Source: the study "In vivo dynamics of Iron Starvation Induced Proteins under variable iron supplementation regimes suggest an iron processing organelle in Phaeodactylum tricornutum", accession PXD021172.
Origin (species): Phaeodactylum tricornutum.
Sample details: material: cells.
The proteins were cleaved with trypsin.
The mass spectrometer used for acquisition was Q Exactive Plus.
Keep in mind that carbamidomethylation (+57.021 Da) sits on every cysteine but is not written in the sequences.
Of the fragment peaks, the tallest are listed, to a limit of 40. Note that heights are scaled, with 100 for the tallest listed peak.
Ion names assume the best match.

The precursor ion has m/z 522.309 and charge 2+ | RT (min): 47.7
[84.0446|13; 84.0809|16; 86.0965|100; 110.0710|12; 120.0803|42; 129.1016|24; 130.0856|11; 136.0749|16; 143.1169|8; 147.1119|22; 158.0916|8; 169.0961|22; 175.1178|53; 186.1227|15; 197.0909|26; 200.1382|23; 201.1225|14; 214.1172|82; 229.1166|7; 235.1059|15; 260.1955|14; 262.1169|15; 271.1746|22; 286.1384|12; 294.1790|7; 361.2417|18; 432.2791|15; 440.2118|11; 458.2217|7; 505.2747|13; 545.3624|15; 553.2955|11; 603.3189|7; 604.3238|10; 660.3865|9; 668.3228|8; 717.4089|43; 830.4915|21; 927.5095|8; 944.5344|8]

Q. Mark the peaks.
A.
* 147.1119 = y1 +K
* 260.1955 = y2 +I
* 361.2417 = y3 +T
* 432.2791 = y4 +A
* 545.3624 = y5 +I
* 660.3865 = y6 +D
* 717.4089 = y7 +G
* 830.4915 = y8 +L
* 944.5344 = y9 +N
* 214.1172 = b2 +VN
* 129.1016 = y1-H2O
* 130.0856 = y1-NH3
* 927.5095 = y9-NH3
* 197.0909 = b2-NH3
* 186.1227 = a2
* 201.1225 = int DI-CO
* 229.1166 = int DI
* 286.1384 = int LGD
* 84.0809 = imm K-NH3
* 86.0965 = imm L/I

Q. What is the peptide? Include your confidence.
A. VNLGDIATIK [secure]

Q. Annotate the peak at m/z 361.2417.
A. m/z 361.2417: y3, the last 3 residues (TIK), charge 1+.

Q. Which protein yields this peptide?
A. peptidylprolyl isomerase (PTTT1_LOCUS9763, A0A8J9S1Y0), residues 85 to 94.

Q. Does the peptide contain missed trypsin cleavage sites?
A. It has none.